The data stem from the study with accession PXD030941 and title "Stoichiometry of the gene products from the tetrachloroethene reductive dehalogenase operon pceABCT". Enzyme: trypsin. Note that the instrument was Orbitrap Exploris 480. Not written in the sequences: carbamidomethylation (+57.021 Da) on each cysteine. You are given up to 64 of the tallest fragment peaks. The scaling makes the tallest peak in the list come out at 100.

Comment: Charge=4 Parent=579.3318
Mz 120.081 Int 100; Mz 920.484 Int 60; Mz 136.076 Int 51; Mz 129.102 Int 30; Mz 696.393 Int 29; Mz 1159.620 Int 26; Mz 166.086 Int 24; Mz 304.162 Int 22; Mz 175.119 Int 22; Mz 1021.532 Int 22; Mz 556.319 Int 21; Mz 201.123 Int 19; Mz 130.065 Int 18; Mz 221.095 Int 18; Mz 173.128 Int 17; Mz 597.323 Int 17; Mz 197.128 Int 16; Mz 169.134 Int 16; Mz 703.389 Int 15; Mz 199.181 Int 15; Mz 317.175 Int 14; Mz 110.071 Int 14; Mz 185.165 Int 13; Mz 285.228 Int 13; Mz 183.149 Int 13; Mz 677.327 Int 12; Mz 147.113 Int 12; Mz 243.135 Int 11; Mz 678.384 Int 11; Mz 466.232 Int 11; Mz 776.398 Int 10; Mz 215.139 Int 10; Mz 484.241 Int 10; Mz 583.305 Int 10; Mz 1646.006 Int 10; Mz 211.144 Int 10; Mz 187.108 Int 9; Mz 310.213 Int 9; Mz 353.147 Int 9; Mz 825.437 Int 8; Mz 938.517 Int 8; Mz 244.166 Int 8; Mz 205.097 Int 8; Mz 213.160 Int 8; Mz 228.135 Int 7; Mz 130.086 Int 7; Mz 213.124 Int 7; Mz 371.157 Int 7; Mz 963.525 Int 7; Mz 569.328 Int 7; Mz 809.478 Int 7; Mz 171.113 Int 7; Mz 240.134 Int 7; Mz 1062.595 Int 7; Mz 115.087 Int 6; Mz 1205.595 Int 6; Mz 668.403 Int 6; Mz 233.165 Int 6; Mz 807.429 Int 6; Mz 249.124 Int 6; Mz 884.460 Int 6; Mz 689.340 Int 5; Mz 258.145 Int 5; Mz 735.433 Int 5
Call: EKPVLVSLINSLTPLKYDER
Conf.: strong
Molecular formula: C105H176N26O32 | Share of listed intensity explained: 21% | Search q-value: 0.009 | Measured neutral mass: 2313.298 Da | Order not fixed by the main ion series: E1-K2, P3-L12, P14-D18
Peak labels: 175.12 = y1, 304.16 = y2, 920.48 = y7, 1021.53 = y8, 258.15 = b2, 240.13 = b2-H2O, 310.21 = int(PVL), 136.08 = Imm-Y